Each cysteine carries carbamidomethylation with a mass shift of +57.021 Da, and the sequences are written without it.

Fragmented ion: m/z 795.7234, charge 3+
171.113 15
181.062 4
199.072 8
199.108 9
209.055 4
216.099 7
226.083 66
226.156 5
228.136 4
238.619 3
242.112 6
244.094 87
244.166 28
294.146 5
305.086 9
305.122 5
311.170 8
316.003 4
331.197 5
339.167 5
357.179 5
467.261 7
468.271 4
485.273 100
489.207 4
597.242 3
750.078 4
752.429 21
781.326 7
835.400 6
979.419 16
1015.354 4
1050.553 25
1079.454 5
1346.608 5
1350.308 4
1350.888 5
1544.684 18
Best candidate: ENIPTPSLACHDPSNPGIPGSPK
Confidence: 0.90
Modifications: only the fixed ones
Error: +2.2 ppm
Protein: DUF1264-domain-containing protein (SMACR_07746, A0A8S8ZQW5)
Protein positions: 22-44
Stretches of unproven order: E1-N2, P4-D12, P13-N15, P16-I18, P19-G20, P22-K23
Ions assigned:
171.113 15 internal-GI
181.062 4 ?
199.072 8 ?
199.108 9 internal-PT
209.055 4 ?
216.099 7 a2
226.083 66 b2-H2O
226.156 5 y2-H2O
228.136 4 internal-NI
238.619 3 ?
242.112 6 internal-PGS
244.094 87 b2
244.166 28 y2
294.146 5 ?
305.086 9 ?
305.122 5 ?
311.170 8 ?
316.003 4 ?
331.197 5 y3
339.167 5 b3-H2O
357.179 5 b3
467.261 7 y5-H2O
468.271 4 ?
485.273 100 y5
489.207 4 ?
597.242 3 ?
750.078 4 ?
752.429 21 y8
781.326 7 ?
835.400 6 ?
979.419 16 ?
1015.354 4 ?
1050.553 25 y11
1079.454 5 ?
1346.608 5 ?
1350.308 4 ?
1350.888 5 ?
1544.684 18 ?

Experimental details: The sample comes from Sordaria macrospora. Mycelium (liquid SWG, 4 days) or ascospores (solid SWG, 9-12 days) ground in liquid nitrogen, lysed; 12% SDS-PAGE lanes cut into 6 slices, in-gel digestion, C18 STAGE tips; nanoLC C18 on Q Exactive HF, data-dependent top-10 HCD. Conditions of this sample: genotype: wild type; medium: SWG medium. Proteolytic enzyme: trypsin. Mass spectrometer: Q Exactive HF. Fragmentation method: HCD.